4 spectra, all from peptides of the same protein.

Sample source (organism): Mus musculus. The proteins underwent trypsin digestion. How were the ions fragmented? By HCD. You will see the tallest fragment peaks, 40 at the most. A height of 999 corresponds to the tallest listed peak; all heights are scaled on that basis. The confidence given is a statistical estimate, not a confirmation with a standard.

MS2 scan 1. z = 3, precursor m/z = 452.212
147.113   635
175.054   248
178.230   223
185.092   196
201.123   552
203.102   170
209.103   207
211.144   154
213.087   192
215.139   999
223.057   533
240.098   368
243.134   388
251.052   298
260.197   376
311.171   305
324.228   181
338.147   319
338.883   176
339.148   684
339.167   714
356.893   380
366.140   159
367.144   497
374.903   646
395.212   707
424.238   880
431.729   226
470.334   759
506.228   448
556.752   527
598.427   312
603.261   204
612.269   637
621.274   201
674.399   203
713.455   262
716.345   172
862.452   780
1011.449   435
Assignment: LQ(deam)TC(mmts)C(mmts)DKPLLK (secure)
Peak identities: 147.113 y1, 211.144 internal PL, 215.139 a2, 223.057 internal TC(mmts)-CO, 243.134 b2, 251.052 internal TC(mmts), 260.197 y2, 324.228 internal PLL, 431.729 y7^2, 470.334 y4, 506.228 y8^2, 556.752 y9^2, 598.427 y5, 612.269 y10-H2O^2, 621.274 y10^2, 713.455 y6, 862.452 y7, 1011.449 y8

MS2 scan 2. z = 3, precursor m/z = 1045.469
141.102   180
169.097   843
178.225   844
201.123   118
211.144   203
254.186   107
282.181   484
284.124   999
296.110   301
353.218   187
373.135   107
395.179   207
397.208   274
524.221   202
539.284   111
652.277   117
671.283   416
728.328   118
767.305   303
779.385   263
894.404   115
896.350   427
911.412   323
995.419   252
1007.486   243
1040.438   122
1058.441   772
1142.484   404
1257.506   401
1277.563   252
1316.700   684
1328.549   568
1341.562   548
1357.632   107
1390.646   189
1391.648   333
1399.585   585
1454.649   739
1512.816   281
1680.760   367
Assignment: LSEVEHDTM(ox)PADLPAIAADFVEDQEVC(mmts)K (secure)
Peak identities: 141.102 internal PA-CO, 169.097 internal PA, 201.123 b2, 211.144 internal LP, 282.181 internal LPA, 284.124 internal PAD, 296.110 y2, 353.218 internal PAIA, 373.135 internal EDQ, 395.179 y3, 397.208 internal PADL, 524.221 y4, 539.284 internal PAIAAD, 652.277 y5, 671.283 b12^2, 767.305 y6, 896.350 y7, 911.412 b8, 995.419 y8, 1040.438 b9-H2O, 1058.441 b9, 1142.484 y9, 1257.506 y10, 1277.563 b12-CH4SO, 1328.549 y11, 1341.562 b12, 1390.646 b13-CH4SO, 1399.585 y12, 1454.649 b13, 1680.760 y15

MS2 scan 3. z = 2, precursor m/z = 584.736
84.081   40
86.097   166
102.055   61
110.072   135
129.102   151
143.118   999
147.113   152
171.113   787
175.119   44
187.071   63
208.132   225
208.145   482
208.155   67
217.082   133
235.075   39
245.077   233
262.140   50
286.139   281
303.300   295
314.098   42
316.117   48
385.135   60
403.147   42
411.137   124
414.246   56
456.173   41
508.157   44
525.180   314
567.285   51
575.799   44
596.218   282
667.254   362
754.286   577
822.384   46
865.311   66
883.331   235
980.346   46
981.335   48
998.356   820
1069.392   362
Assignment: VADESAANC(mmts)DK (secure)
Peak identities: 84.081 immonium K-NH3, 102.055 immonium E, 129.102 y1-H2O, 143.118 a2, 147.113 y1, 171.113 b2, 187.071 internal AD, 217.082 internal ES, 245.077 internal DE, 262.140 y2, 286.139 b3, 316.117 internal ADE, 403.147 internal ADES, 411.137 y3, 508.157 y4-NH3, 525.180 y4, 596.218 y5, 667.254 y6, 754.286 y7, 865.311 y8-H2O, 883.331 y8, 980.346 y9-H2O, 981.335 y9-NH3, 998.356 y9, 1069.392 y10

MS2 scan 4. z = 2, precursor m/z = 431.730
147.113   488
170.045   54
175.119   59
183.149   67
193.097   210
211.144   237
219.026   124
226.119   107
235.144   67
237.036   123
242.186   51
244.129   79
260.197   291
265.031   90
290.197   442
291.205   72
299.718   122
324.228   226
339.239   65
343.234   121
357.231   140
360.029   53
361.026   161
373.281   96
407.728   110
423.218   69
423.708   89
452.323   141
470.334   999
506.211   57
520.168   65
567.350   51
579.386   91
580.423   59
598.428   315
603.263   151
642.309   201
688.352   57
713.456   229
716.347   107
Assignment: C(mmts)DKPLLK (secure)
Peak identities: 147.113 y1, 183.149 internal PL-CO, 211.144 internal PL, 237.036 a2, 242.186 y2-H2O, 244.129 internal DK, 260.197 y2, 265.031 b2, 291.205 y5-NH3^2, 299.718 y5^2, 324.228 internal PLL, 339.239 internal KPL, 357.231 y6^2, 373.281 y3, 423.218 precursor-NH3^2, 452.323 y4-H2O, 470.334 y4, 598.428 y5, 603.263 b5, 688.352 a6, 713.456 y6, 716.347 b6

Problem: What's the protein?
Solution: Albumin (Alb, P07724).

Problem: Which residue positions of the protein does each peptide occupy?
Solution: VADESAANCDK (78-88), LQTCCDKPLLK (299-309), CDKPLLK (303-309), LSEVEHDTMPADLPAIAADFVEDQEVCK (314-341).

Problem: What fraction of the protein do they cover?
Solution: Out of 608 residues, 50; that is 8%.